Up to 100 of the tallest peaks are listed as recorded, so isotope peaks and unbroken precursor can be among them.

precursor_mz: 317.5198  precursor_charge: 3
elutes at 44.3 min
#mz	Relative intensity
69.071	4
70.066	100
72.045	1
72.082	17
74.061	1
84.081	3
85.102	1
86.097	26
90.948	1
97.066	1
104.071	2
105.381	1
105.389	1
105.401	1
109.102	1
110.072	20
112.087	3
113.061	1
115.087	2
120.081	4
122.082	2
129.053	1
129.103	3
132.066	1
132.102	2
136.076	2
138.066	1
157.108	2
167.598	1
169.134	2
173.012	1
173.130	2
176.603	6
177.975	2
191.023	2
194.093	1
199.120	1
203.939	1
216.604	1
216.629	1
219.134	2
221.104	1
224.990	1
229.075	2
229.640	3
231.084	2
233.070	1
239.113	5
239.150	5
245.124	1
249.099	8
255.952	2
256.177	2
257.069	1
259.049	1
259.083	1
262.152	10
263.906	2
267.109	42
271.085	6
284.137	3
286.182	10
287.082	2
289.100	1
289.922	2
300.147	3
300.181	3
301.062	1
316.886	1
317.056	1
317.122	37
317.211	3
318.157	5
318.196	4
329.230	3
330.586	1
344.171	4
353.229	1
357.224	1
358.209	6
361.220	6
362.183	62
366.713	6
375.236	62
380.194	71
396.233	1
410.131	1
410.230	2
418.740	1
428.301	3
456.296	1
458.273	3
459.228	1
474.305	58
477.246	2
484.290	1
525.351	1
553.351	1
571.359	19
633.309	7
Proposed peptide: HELPVRSI, very likely; HELPVLSR, long shot
Calculated monoisotopic mass: 949.5345 Da; Mass error: +3.2 ppm; Intensity explained: 73%; Backbone bonds with an ion: 6 of 7; Protein match: HAUS augmin-like complex subunit 8 (HAUS8, Q9BT25); Protein positions: 245-252; Species: Homo sapiens; Residues the ladder does not order: H1-E2
Identified fragments under the best match:
P immonium 70.07
V immonium 72.08
L/I immonium 86.10
H immonium 110.07
R-NH3 immonium 112.09
y1 132.10
y2 219.13
a2 239.11
b2-H2O 249.10
VR internal 256.18
b2 267.11
y5++ 286.18
PVR internal 353.23
y3-H2O 357.22
y3-NH3 358.21
b3-H2O 362.18
b6++ 366.71
y3 375.24
b3 380.19
b7++ 410.23
y4-H2O 456.30
y4 474.31
b4 477.25
y5-H2O 553.35
y5 571.36

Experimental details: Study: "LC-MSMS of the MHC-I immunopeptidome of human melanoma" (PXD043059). The sample derives from Homo sapiens. No protease step here; the peptides were measured undigested. The mass spectrometer used for acquisition was orbitrap.